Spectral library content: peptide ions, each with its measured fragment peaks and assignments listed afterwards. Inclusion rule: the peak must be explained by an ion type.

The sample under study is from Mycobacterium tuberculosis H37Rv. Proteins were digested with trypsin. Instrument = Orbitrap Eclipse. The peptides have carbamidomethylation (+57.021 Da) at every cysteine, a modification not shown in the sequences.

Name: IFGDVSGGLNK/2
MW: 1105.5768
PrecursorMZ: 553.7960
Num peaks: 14
120.08 51 imm. F
129.10 25 y1-H2O
130.09 10 y1-NH3
147.11 23 y1
233.17 83 a2
261.16 55 b2
488.28 14 y5
575.32 27 y6
674.38 24 y7
789.42 10 y8
846.43 98 b9
847.43 100 b9 isotope
975.49 12 y10-H2O
993.49 55 y10
Estimated probability: 0.99